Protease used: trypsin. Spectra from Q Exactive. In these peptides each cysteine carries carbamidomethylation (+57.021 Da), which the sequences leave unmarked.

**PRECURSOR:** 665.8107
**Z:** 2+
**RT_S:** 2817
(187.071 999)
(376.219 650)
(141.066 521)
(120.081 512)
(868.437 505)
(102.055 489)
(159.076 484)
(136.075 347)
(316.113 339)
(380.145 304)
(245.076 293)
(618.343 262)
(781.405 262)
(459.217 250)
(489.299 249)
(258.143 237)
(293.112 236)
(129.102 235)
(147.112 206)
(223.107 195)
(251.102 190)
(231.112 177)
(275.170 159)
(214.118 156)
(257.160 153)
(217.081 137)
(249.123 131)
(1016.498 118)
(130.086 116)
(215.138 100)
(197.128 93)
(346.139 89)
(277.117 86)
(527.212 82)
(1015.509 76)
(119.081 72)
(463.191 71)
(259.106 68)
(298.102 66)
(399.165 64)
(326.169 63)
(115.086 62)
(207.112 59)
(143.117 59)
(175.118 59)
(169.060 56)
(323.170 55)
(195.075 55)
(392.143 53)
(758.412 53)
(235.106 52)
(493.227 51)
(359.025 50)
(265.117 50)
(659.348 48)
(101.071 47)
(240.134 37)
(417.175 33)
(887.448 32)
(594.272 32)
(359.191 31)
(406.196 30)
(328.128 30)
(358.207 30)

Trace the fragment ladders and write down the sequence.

The precursor has m/z 665.8107 and charge 2+, which gives a neutral mass of 1329.607 Da.

The y series is read from the C-terminus and starts from water plus a proton (19.018):
y1 147.112: +128.094 = K
y2 275.170: +128.058 = Q
y3 376.219: +101.049 = T
y4 489.299: +113.080 = L/I
y5 618.343: +129.044 = E
y6 781.405: +163.062 = Y
y7 868.437: +87.032 = S
y8 1015.509: +147.072 = F
Subtract the last y ion from the whole peptide (MH+): 315.11 = a gap (could be E + W, in either order)

For the b series, read from the N-terminus and start from a proton (1.007):
b(n) 187.071: +186.064 = a gap (could be W, or A + D, or E + G, in either order)
b(n) 316.113: +129.042 = E

The steps fix <186.064>EFSYELTQK, where a mass stands for residues that they leave open. Leu and Ile weigh the same, so both are written L.

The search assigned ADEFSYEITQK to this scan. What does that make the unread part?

- AD: calculated 186.064, observed 186.064
Its calculated mass is 1329.609 Da, and the precursor gives 1329.607.

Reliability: firm
Fragment ions: 101.071 (immonium Q); 102.055 (immonium E); 120.081 (immonium F); 129.102 (y1-18); 130.086 (y1-17); 136.075 (immonium Y); 147.112 (y1); 159.076 (a2); 169.060 (b2-18); 187.071 (b2); 197.128 (int(IT-18)); 207.112 (int(FS-28)); 215.138 (int(IT)); 217.081 (int(DE-28)); 223.107 (int(SY-28)); 235.106 (int(FS)); 245.076 (int(DE)); 249.123 (int(EF-28)); 251.102 (int(SY)); 257.160 (y2-18); 258.143 (y2-17); 259.106 (int(EF-18)); 265.117 (int(YE-28)); 275.170 (y2); 277.117 (int(EF)); 293.112 (int(YE)); 298.102 (b3-18); 316.113 (b3); 358.207 (y3-18); 359.191 (y3-17); 376.219 (y3); 380.145 (int(SYE)); 392.143 (int(DEF)); 406.196 (int(YEI)); 489.299 (y4); 493.227 (int(SYEI)); 527.212 (int(EFSY)); 618.343 (y5); 781.405 (y6); 868.437 (y7); 1015.509 (y8)